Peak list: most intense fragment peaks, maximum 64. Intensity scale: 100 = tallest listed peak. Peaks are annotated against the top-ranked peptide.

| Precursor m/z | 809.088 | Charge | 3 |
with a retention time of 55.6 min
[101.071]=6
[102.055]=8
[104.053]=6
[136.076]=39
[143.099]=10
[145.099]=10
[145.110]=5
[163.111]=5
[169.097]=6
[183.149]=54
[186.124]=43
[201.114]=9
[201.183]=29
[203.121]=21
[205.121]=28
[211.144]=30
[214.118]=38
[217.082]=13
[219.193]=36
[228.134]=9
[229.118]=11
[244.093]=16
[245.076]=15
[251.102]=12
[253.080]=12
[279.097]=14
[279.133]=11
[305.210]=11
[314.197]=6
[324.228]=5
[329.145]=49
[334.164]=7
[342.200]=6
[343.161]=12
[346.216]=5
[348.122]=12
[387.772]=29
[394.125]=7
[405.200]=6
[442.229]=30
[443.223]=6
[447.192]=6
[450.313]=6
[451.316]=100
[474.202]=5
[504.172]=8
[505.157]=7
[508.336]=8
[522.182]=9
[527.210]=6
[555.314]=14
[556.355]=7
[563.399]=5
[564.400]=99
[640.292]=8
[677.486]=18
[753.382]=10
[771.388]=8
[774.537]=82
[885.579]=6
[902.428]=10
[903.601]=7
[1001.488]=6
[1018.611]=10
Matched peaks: y1 (451.316); y2 (564.400); y4 (774.537); int. PI-28 (183.149); b3 (329.145); a2 (186.124); immonium Y (136.076); b2 (214.118); b4 (442.229); int. PI (211.144); y4(2+) (387.772); y3 (677.486); int. QD (244.093); int. DE (245.076); int. DY (279.097); b5 (555.314); int. SE (217.082); int. SEM (348.122); int. VQD (343.161); int. DY-28 (251.102); tag ion (305.210); int. DL (229.118); y6 (1018.611); b7-18 (753.382); b8 (902.428); int. VQ (228.134); int. QDYD (522.182); b7 (771.388); immonium E (102.055); int. DYD (394.125); int. SEMV (447.192); int. DLL (342.200); immonium Q (101.071); b9 (1001.488); immonium M (104.053); int. MVQD (474.202); int. PIL (324.228)
Top candidate: NVDLLSEMVQDYDEPILK[+304.2054]
Posterior probability: 99%
Close rivals: -
Mods: an iTRAQ 8-plex tag on K18
Molecular formula: C100[13C]7H173N24[15N]O36S
Share of listed intensity explained: 75%
Bonds covered: 12 of 17
Protein match: Nucleosome assembly protein 1-like 4 (C7M84_011268, A0A423T1L6)
Species: Penaeus vannamei
Neutral mass: 2424.242 Da

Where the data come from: Species: Penaeus vannamei. Sample details: material: hepatopancreas; treatment: white spot syndrome virus infection; time: 12 h post infection. Cleavage enzyme: trypsin. Analysis was carried out on Q Exactive HF.